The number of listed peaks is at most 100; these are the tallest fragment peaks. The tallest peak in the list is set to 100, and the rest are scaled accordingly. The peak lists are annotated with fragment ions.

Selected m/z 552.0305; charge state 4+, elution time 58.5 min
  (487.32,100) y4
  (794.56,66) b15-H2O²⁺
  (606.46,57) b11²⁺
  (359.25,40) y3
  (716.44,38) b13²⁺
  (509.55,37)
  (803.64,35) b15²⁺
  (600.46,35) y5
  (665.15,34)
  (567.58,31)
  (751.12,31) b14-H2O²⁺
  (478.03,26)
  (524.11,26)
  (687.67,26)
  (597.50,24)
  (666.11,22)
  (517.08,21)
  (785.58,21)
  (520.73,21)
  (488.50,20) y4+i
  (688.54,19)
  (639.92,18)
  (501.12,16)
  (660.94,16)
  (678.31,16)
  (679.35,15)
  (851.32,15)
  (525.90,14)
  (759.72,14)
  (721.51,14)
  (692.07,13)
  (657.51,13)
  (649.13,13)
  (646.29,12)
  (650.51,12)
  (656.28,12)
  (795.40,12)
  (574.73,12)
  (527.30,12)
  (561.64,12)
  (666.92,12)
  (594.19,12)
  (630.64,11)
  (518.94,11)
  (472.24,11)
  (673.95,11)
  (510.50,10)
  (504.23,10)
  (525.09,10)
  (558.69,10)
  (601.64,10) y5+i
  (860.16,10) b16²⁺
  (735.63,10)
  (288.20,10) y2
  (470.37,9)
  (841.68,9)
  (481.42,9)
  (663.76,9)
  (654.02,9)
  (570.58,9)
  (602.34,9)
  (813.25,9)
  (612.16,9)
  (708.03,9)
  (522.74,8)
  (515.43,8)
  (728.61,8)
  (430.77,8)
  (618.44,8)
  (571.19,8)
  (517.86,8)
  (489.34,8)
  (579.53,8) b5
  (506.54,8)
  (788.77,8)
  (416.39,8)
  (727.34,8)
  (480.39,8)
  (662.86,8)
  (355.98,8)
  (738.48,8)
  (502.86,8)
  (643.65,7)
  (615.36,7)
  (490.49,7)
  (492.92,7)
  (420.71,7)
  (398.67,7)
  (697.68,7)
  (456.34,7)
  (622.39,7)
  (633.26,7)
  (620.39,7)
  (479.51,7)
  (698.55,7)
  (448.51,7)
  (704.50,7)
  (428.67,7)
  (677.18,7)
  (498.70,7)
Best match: KHEALMS(fo)DLSAYGSSIQALR (0.40); (fo)-KHEALMSDLSAYGSSIQALR (0.20); KHEALMSDLS(fo)AYGSSIQALR (0.15); K(fo)HEALMSDLSAYGSSIQALR (0.10); anything else (0.15)
Measured neutral mass: 2204.093 Da

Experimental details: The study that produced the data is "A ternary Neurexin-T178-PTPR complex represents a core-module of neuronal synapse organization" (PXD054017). Species in the dataset: Mus musculus and Rattus norvegicus. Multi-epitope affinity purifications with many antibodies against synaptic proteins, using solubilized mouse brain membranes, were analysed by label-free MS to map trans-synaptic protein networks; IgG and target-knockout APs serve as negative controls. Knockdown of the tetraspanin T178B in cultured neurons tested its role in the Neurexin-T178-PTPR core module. Sample conditions: material: brain membrane fraction; treatment: control IgG affinity purification; method: Orbitrap Elite, CID top10. The proteins were cleaved with trypsin. Fragmented using CID. Fragments were measured at unit resolution, so match them within 0.5 m/z.